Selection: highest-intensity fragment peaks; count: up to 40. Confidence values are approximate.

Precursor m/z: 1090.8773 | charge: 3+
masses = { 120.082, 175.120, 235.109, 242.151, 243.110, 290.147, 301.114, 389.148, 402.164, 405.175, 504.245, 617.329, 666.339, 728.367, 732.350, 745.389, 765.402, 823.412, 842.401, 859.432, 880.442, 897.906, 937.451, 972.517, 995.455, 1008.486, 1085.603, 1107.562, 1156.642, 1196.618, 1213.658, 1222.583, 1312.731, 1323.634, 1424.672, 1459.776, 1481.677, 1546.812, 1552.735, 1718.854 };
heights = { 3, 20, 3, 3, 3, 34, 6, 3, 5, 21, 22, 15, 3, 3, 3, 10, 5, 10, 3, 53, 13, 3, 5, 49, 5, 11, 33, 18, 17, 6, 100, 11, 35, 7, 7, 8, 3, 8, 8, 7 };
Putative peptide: GAVDPFHVNAVDTTGAGDSFVGALLNQIVDDR
Confidence: very high
PTMs: none | Formula: C142H220N40O49 | Mass error: +4.5 ppm | Species: Arabidopsis thaliana | Measured neutral mass: 3269.610 Da | Order not fixed by the main ion series: G1-V8, G17-D18
Assigned peaks: 1213.658 y11 | 859.432 y7 | 972.517 y8 | 1312.731 y12 | 290.147 y2 | 1085.603 y9 | 504.245 y4 | 405.175 y3 | 175.120 y1 | 1107.562 b11 | 1156.642 y10 | 617.329 y5 | 1222.583 b12 | 1008.486 b10 | 745.389 y6 | 823.412 b8 | 1459.776 y13 | 1552.735 b16 | 1546.812 y14 | 1718.854 y16 | 1424.672 b14 | 1323.634 b13 | 1196.618 y11-NH3 | 301.114 internal GAGD | 937.451 b9 | 765.402 y14-NH3²⁺ | 732.350 b15-H2O²⁺ | 242.151 internal QI | 666.339 internal PFHVNA | 842.401 y7-NH3 | 897.906 b19-NH3²⁺ | 243.110 internal NQ | 120.082 Imm-F | 728.367 y6-NH3 | 235.109 internal SF | 1481.677 b15

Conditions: Sample from Arabidopsis thaliana. Recorded for this sample: strain: Col-0; genotype: wild type; material: seedlings (cotyledons); treatment: lincomycin; time: 6 days after sowing; extract: soluble protein fraction. Proteins were digested with trypsin. The peptides were measured on Q Exactive.